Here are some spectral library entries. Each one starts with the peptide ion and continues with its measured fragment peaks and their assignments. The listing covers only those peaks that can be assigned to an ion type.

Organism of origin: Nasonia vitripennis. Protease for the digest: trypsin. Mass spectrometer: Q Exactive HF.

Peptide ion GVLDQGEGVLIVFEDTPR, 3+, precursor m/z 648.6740
764.3561 / 100 [y6]
863.4239 / 60 [y7]
617.2871 / 45 [y5]
373.2189 / 26 [y3]
488.2457 / 26 [y4]
976.5088 / 20 [y8]
968.5057 / 20 [b10]
227.1752 / 17 [int. LI]
855.4219 / 17 [b9]
199.1801 / 16 [int. LI-28]
175.1190 / 14 [y1]
272.1712 / 11 [y2]
1089.5922 / 10 [y9]
699.3289 / 9 [b7]
255.1445 / 8 [y2-17]
837.4066 / 8 [b9-18]
157.0968 / 7 [b2]
270.1806 / 7 [b3]
756.3515 / 7 [b8]
950.4897 / 7 [b10-18]
1081.5930 / 7 [b11]
249.1224 / 6 [int. FE-28]
277.1188 / 6 [int. FE]
Reliability: 99%

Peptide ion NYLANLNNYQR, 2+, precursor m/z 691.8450
992.4885 / 100 [y8]
250.1180 / 96 [a2]
136.0754 / 95 [Y immonium]
921.4523 / 70 [y7]
1105.5664 / 64 [y9]
391.1973 / 63 [b3]
278.1138 / 63 [b2]
175.1188 / 41 [y1]
694.3277 / 39 [y5]
807.4036 / 27 [y6]
374.1688 / 10 [b3-17]
Reliability: 99%

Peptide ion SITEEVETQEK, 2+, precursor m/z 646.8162
173.1280 / 100 [a2]
129.1018 / 65 [y1-18]
1092.5046 / 47 [y9]
201.1234 / 40 [b2]
733.3731 / 31 [y6]
862.4105 / 24 [y7]
991.4574 / 22 [y8]
147.1123 / 21 [y1]
634.3000 / 19 [y5]
505.2599 / 10 [y4]
130.0862 / 7 [y1-17]
542.2381 / 6 [b5-18]
258.1456 / 6 [y2-18]
302.1722 / 6 [b3]
Reliability: 99%

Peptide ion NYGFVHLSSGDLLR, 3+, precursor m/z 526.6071
747.3977 / 100 [y7]
250.1180 / 100 [a2]
136.0755 / 88 [Y immonium]
860.4819 / 70 [y8]
110.0713 / 55 [H immonium]
499.2750 / 49 [y9(2+)]
660.3668 / 40 [y6]
650.8528 / 39 [y12(2+)]
175.1183 / 36 [y1]
120.0810 / 35 [F immonium]
997.5379 / 30 [y9]
401.2874 / 28 [y3]
441.2257 / 22 [int. GFVH]
573.3358 / 19 [y5]
237.1333 / 15 [int. VH]
205.0969 / 14 [int. GF]
251.1505 / 14 [int. HL]
201.1228 / 13 [int. LS]
288.2027 / 11 [y2]
Reliability: 99%

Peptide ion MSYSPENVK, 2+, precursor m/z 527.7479
104.0530 / 100 [M immonium]
586.3196 / 74 [y5]
136.0754 / 68 [Y immonium]
191.0846 / 56 [a2]
673.3516 / 47 [y6]
129.1021 / 40 [y1-18]
836.4122 / 39 [y7]
219.0793 / 38 [b2]
923.4455 / 34 [y8]
84.0812 / 26 [K-17 immonium]
147.1125 / 16 [y1]
364.1311 / 15 [b3-18]
360.2220 / 13 [y3]
440.2134 / 13 [int. PENV]
341.1432 / 12 [int. PEN]
293.6619 / 11 [y5(2+)]
566.2207 / 7 [b5]
Reliability: 99%